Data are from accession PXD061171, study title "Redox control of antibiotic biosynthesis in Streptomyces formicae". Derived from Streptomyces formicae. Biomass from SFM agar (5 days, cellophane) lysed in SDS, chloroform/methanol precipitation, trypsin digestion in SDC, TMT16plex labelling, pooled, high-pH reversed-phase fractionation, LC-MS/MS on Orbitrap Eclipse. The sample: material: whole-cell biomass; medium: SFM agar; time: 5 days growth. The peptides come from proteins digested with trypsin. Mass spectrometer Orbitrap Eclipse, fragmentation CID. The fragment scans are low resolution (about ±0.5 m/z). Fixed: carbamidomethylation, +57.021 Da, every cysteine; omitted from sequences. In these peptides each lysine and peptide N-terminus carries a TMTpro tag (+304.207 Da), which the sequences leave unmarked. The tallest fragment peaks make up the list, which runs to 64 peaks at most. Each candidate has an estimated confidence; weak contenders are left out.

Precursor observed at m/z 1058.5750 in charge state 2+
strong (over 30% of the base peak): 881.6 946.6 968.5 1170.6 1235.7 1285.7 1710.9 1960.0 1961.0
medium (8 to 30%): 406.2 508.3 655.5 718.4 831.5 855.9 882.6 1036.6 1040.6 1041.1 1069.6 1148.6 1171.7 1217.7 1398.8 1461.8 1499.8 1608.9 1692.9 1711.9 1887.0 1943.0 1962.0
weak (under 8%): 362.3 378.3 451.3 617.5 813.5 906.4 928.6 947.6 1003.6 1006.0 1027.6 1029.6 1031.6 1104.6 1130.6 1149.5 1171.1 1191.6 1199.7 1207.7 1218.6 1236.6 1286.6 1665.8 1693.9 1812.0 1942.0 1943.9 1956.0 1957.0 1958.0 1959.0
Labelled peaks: 1710.9: y13, 881.6: y5, 1170.6: y8, 946.6: b6, 968.5: y6, 1235.7: b9, 1285.7: y9, 406.2: b1, 655.5: y3, 1711.9: y13 isotope, 1148.6: b8, 1217.7: b9-H2O, 831.5: b5, 1461.8: b11, 1608.9: b12, 508.3: y2, 1069.6: y7, 855.9: y13^2+, 1398.8: y10, 1499.8: y11, 882.6: y5 isotope, 718.4: b4, 1692.9: y13-H2O, 1665.8: b13, 1130.6: b8-H2O, 451.3: y1, 947.6: b6 isotope, 1286.6: y9 isotope, 1236.6: b9 isotope, 813.5: b5-H2O, 378.3: a1, 1029.6: b7-H2O, 617.5: b3, 928.6: b6-H2O, 1207.7: a9, 1149.5: b8 isotope
Assignment: TPNTLDTTSPEFGK 99%
Modifications: only the fixed ones
Formula: C81[13C]14H152N18[15N]4O31
Theoretical neutral mass: 2115.1345 Da
Precursor mass error: +0.4 ppm
Intensity explained: 72%
Cleavages seen: 11 of 13
From protein: Penicillin amidase (KY5_7669c, A0A291QME1)
Position in protein: 652-665
Protein's organism: Streptomyces formicae
Observed mass: 2115.135 Da
Order not fixed by the main ion series: P2-N3, P10-E11